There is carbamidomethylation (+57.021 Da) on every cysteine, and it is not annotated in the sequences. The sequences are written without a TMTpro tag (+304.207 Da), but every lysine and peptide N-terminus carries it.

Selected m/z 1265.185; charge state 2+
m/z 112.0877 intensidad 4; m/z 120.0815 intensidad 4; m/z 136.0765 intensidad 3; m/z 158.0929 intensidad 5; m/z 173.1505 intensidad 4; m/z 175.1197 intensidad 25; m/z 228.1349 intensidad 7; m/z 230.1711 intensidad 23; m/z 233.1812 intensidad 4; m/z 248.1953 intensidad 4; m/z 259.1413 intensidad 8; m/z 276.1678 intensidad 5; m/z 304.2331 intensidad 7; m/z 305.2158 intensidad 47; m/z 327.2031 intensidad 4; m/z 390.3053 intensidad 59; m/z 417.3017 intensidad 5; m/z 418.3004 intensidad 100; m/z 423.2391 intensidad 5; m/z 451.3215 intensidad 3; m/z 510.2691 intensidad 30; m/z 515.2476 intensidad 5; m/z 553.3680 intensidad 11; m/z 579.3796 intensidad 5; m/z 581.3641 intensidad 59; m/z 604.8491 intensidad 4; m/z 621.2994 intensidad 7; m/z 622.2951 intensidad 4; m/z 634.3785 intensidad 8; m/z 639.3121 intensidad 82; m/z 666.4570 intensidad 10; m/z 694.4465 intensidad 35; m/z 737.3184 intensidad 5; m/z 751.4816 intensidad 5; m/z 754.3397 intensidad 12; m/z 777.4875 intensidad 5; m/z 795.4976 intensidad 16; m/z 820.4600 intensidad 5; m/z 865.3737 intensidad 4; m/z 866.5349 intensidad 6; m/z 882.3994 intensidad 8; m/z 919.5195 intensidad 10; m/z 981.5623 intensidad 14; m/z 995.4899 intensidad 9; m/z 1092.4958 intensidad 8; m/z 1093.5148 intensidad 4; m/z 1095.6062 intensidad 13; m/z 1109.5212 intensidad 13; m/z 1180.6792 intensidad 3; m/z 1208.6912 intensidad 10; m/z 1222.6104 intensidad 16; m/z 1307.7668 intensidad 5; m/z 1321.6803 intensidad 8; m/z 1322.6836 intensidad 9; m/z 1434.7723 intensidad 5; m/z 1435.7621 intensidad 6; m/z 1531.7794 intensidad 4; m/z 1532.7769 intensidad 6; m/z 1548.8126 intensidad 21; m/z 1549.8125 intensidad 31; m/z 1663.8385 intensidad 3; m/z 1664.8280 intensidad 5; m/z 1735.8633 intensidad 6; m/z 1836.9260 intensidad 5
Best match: IYLTADNLVLNLQDESFTR [confident, 99%]
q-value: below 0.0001
From protein: Prohibitin-2 (Phb2, O35129)
Species: Mus musculus
Precursor neutral mass: 2528.355 Da
Annotation:
immonium R-NH3	112.0877
immonium F	120.0815
immonium Y	136.0765
y1-NH3+	158.0929
y1+	175.1197
NL internal	228.1349
y2-NH3+	259.1413
y2+	276.1678
cleaved tag	305.2158
NLV internal	327.2031
a1+	390.3053
b1+	418.3004
y3+	423.2391
y4+	510.2691
a2+	553.3680
b2+	581.3641
y5-H2O+	621.2994
y5+	639.3121
a3+	666.4570
b3+	694.4465
y6-NH3+	737.3184
y6+	754.3397
b4-H2O+	777.4875
b4+	795.4976
y7-NH3+	865.3737
b5+	866.5349
y7+	882.3994
b6+	981.5623
y8+	995.4899
y9-NH3+	1092.4958
b7+	1095.6062
y9+	1109.5212
b8+	1208.6912
y10+	1222.6104
b9+	1307.7668
y11+	1321.6803
y11+ isotope	1322.6836
y12+	1434.7723
y13-NH3+	1531.7794
y13-NH3+ isotope	1532.7769
y13+	1548.8126
y13+ isotope	1549.8125
y14+	1663.8385
y14+ isotope	1664.8280

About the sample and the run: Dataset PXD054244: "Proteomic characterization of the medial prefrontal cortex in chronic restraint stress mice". Organism of origin: Mus musculus. The sample: material: medial prefrontal cortex. The digestion used trypsin. MS/MS acquired on Orbitrap Fusion Lumos.